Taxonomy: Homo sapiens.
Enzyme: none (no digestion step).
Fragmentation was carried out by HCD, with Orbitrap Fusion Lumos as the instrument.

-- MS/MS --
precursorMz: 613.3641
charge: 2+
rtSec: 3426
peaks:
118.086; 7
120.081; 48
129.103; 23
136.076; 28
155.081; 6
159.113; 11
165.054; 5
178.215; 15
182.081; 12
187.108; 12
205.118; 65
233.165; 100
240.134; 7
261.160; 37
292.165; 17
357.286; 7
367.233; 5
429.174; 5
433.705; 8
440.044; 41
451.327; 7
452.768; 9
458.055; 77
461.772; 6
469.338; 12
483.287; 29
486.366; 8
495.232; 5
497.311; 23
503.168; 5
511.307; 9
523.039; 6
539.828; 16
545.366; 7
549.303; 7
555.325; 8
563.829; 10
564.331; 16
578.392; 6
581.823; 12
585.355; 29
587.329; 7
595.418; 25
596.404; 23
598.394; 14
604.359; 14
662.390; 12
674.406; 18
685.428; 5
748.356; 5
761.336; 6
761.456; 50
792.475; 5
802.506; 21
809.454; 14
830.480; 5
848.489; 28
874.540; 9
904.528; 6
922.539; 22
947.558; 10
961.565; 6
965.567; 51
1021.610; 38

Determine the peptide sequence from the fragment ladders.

The precursor ion (m/z 613.3641, charge 2+) has a neutral mass of 1224.714 Da.

Start at 19.018 (water plus a proton) and follow the y series from the C-terminus:
y1 118.086: +99.068 = V
y2 205.118: +87.032 = S
y ion 545.366: +340.248 = a gap, left open
y ion 674.406: +129.040 = E
y ion 802.506: +128.100 = K
y ion 965.567: +163.061 = Y
The gap from the last y ion to the whole peptide (MH+) is 260.15, which corresponds to tentatively F + L/I, order unknown

b series (read from the N-terminus; start 1.007, a proton):
b2 261.160: +260.153 = tentatively F + L/I, order unknown
b ion 809.454: +548.294 = a gap, left open
b ion 922.539: +113.085 = L/I
b ion 1021.610: +99.071 = V
MH+ minus water minus the last b ion: 186.10 = tentatively S + V, order unknown

Joining the ladders at b 809.454 and y 545.366: 128.09 = K

What the steps support is [gap 260.153]YKEKLVSV; they leave the rest open. L = Leu or Ile.

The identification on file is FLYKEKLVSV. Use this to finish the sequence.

FL accounts for the 260.153 gap (calc. 260.152).
Total: 1224.712 Da calculated, 1224.714 Da from the precursor.

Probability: 0.99
Matched peaks: a2 233.165, y2 205.118, y8 965.567, Imm-F 120.081, b8 1021.610, b2 261.160, y8++ 483.287, Imm-Y 136.076, b7 922.539, y7 802.506, y6 674.406, YK internal 292.165, y9++ 539.828, parent-H2O++ 604.359, b6 809.454, y2-H2O 187.108, y8-H2O 947.558, b8++ 511.307, b7-H2O++ 452.768, y5 545.366, y1 118.086, YKEK internal 549.303, b7-H2O 904.528, b7++ 461.772